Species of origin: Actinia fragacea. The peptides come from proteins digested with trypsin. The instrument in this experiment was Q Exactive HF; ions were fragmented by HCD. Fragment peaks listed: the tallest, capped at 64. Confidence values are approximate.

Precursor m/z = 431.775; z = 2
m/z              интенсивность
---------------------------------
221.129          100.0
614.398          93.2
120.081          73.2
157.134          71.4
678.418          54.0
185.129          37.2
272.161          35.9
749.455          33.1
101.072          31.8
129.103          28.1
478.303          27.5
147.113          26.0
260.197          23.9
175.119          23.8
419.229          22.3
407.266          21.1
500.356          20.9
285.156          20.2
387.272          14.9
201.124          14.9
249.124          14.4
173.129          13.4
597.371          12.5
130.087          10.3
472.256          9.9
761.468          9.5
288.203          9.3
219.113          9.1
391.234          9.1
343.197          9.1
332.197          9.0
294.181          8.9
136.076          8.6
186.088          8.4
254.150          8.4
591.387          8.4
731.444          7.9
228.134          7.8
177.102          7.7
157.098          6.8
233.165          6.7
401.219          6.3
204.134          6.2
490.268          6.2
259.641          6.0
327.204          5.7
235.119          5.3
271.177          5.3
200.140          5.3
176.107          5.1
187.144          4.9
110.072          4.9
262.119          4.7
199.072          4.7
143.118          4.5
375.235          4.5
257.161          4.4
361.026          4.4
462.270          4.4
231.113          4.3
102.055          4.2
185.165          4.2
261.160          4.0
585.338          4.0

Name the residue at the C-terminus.
K (lysine).

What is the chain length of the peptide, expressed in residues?
It has 8 residues.

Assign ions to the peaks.
ion	m/z
immonium F	120.08
a_2	157.13
y_6	678.42
b_2	185.13
b_3	272.16
y_7	749.46
y_1-H2O	129.10
y_4	478.30
y_1	147.11
y_2	260.20
internal SIAF	419.23
y_3	407.27
internal SI	201.12
internal SI-CO	173.13
y_1-NH3	130.09
internal AF	219.11
internal ASIA	343.20
internal IAF	332.20
b_3-H2O	254.15
y_5	591.39
y_7-H2O	731.44
internal FI-CO	233.17
y_7++	375.24
internal FI	261.16
b_6-H2O	585.34

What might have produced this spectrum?
LASIAFIK
Est. probability: 99%
Also possible: -